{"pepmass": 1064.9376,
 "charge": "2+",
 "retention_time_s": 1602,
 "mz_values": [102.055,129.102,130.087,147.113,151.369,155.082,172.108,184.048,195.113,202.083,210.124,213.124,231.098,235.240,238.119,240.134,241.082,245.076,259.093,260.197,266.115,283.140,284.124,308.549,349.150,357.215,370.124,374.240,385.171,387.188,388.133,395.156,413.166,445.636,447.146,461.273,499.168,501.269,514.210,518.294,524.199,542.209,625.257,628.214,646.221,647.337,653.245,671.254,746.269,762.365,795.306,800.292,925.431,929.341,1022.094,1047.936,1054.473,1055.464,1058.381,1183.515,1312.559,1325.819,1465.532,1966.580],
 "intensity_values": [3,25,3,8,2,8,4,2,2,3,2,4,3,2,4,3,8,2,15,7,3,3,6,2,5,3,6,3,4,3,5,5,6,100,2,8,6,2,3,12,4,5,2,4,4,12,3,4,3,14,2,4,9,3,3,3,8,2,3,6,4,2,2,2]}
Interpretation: (carb)-KEEEEEEEEYDEGSNLK [confident, 99%]
Formula: C86H129N21O42
Monoisotopic mass: 2127.8604 Da
Error: +0.1 ppm
Explained intensity: 43%
Protein match: Malectin (MLEC, Q14165)
Protein positions: 230-246
Residues the ladder does not order: none
Interpreted peaks:
m/z 102.055: E immonium
m/z 129.102: y1-18
m/z 130.087: y1-17
m/z 147.113: y1
m/z 172.108: b1
m/z 260.197: y2
m/z 283.140: b2-18
m/z 284.124: b2-17
m/z 357.215: y3-17
m/z 370.124: internal EEE-18
m/z 374.240: y3
m/z 388.133: internal EEE
m/z 413.166: b3-17
m/z 461.273: y4
m/z 501.269: y5-17
m/z 518.294: y5
m/z 542.209: b4-17
m/z 647.337: y6
m/z 671.254: b5-17
m/z 762.365: y7
m/z 800.292: b6-17
m/z 925.431: y8
m/z 929.341: b7-17
m/z 1054.473: y9
m/z 1058.381: b8-17
m/z 1183.515: y10
m/z 1312.559: y11

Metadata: Source organism: Homo sapiens. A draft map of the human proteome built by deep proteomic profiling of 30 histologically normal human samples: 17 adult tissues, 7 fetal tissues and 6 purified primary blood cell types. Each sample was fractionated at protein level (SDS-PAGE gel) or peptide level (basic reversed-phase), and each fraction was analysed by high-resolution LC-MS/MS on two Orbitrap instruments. Conditions of this sample: clinical group: histologically normal; time: adult; material: adrenal gland; extract: basic reversed-phase peptide fractionation; method: basic reversed-phase fractionation, LTQ Orbitrap Velos; fraction: 19. Proteins were digested with trypsin. The spectra were recorded with HCD fragmentation.